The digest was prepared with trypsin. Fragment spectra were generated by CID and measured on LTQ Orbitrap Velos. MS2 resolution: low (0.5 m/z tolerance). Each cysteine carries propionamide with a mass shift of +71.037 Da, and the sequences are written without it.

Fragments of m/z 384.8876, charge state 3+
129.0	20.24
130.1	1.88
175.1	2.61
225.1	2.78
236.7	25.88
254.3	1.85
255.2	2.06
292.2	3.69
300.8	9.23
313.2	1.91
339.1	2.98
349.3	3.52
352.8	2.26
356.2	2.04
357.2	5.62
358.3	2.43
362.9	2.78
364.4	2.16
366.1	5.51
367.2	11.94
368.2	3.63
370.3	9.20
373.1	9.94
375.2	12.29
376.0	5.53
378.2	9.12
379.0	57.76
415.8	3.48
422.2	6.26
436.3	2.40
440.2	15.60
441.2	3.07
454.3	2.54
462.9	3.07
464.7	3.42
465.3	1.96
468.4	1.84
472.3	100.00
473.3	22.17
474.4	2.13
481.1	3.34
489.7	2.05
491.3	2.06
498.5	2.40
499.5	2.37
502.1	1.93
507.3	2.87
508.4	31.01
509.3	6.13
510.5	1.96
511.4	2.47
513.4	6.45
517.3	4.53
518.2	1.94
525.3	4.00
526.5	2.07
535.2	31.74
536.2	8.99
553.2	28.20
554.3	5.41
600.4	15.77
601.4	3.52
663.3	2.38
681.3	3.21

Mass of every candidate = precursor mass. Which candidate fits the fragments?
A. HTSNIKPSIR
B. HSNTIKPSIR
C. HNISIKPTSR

Candidate B: HSNTIKPSIR. Matched b and y ion counts: 12 for A, 15 for B and 4 for C.

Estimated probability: 99%
Fragment assignments:
175.1: y1
225.1: b2
236.7: y4^2
300.8: y5^2
339.1: b3
375.2: y3
379.0: prec-H2O^3
422.2: b4-H2O
440.2: b4
441.2: b4 M+1
454.3: y4-H2O
472.3: y4
473.3: y4 M+1
508.4: y9^2
535.2: b5-H2O
536.2: b5-H2O M+1
553.2: b5
554.3: b5 M+1
600.4: y5
601.4: y5 M+1
663.3: b6-H2O
681.3: b6